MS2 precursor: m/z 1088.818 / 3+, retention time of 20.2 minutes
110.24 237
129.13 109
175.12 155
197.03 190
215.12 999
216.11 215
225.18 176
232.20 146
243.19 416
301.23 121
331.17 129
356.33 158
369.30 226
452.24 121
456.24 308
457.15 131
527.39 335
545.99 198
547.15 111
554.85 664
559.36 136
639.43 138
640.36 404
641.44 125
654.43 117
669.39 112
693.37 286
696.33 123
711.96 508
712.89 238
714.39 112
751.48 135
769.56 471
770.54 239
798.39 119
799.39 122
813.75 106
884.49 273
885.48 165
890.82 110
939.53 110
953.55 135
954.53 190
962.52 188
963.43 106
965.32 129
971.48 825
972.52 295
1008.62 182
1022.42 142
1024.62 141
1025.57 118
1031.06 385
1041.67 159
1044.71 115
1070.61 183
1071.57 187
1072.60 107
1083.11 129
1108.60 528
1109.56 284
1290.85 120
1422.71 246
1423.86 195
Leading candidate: EILNTDSMHYHGSNAGN[Deamidated]GGTVHSDEIASHGR
How sure: very likely, 95%
Chemical formula: C133H202N44O51S
Bonds covered: 15 of 30
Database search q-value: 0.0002
Source protein: 1,4-alpha-glucan branching enzyme GlgB (glgB, Q8X6X6)
Protein positions: 677-707
Marked peaks: a2 (215.12) | y9 (971.48) | y10^2 (554.85) | y10 (1108.60) | y14^2 (711.96) | y15^2 or y7 (769.56) | b2 (243.19) | y6 (640.36) | y21^2 (1031.06) | y5 (527.39) | y4 (456.24) | y9+i (972.52) | y10+i (1109.56) | y8 (884.49) | y14 (1422.71) | Imm-H (110.24) | y3 (369.30) | y14+i (1423.86) | y9-NH3 (954.53) | y20^2 (962.52) | b2-H2O (225.18) | y8+i (885.48) | b3 (356.33) | y1 (175.12) | y2 (232.20) | y7-H2O (751.48) | y20-H2O^2 or y9-H2O (953.55) | y4+i (457.15) | precursor-H2O^3 (1083.11) | y6+i (641.44) | b4-H2O (452.24) | b6-NH3 (669.39) | y18^2 (890.82)

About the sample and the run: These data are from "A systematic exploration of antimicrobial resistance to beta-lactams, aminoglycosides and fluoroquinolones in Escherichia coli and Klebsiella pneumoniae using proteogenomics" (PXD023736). The sample analysed here came from Escherichia coli. The sample: material: cell pellet; medium: Mueller-Hinton II broth; time: overnight culture. Cleaved with trypsin. These are HCD spectra acquired on Orbitrap Fusion Lumos. Fragments were measured at unit resolution, so match them within 0.5 m/z.